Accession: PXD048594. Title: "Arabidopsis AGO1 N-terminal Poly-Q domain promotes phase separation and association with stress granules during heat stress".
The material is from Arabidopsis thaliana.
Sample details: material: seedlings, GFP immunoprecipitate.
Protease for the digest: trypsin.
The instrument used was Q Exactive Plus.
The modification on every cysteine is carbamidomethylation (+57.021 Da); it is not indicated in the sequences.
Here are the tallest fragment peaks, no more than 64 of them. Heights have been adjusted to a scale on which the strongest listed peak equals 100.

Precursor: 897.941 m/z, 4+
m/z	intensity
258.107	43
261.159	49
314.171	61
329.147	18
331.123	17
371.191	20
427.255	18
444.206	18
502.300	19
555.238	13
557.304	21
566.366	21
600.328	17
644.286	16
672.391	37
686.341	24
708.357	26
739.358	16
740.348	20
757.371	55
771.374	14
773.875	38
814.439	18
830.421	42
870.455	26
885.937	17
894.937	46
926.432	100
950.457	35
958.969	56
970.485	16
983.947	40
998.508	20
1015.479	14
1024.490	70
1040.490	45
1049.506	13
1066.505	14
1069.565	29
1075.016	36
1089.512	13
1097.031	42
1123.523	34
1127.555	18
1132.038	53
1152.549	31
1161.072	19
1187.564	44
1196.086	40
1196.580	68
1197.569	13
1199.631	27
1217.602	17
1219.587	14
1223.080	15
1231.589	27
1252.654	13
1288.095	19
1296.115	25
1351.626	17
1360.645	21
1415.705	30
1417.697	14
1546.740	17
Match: IAELSNEIQEAQNTMQELMSESGQLKESHSVK
Assignment confidence: highly likely
Mods: none
Molecular formula: C148H246N42O57S2
Monoisotopic mass: 3587.7083 Da
Matched intensity: 60%
Cleavages seen: 18 of 31
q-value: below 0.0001
Observed mass: 3587.735 Da
Order not shown by the fragments: I1-E3, S5-E7, A11-Q12, S20-E21, S22-L25, S28-K32
Interpreted peaks:
int(QE): 258.107
b3: 314.171
int(QEA): 329.147
int(SNE): 331.123
int(EIQ): 371.191
b4: 427.255
int(ELSN): 444.206
y5: 557.304
y11²⁺: 600.328
y6: 686.341
y13²⁺: 708.357
b7-H2O: 739.358
b7-NH3: 740.348
b7: 757.371
y14²⁺: 773.875
y7: 814.439
y15²⁺: 830.421
b8: 870.455
y16-H2O²⁺: 885.937
y16²⁺: 894.937
y17-NH3²⁺: 950.457
y17²⁺: 958.969
b9: 998.508
y18-H2O²⁺: 1015.479
y18²⁺: 1024.490
y19-NH3²⁺: 1066.505
y19²⁺: 1075.016
y20-NH3²⁺: 1123.523
b10: 1127.555
y20²⁺: 1132.038
y21-NH3²⁺: 1187.564
y11: 1199.631
y22-NH3²⁺: 1223.080
y22²⁺: 1231.589
y23²⁺: 1296.115
y24-NH3²⁺: 1351.626
y13: 1415.705
y14: 1546.740
Apparently also in the isolation window: LFIQIIDPADEDKFDFDPLDVTK, charge 3, m/z 898.79; its peaks: b2 261.159, b4 502.300, y6 672.391, y9 1049.506, y10 1196.580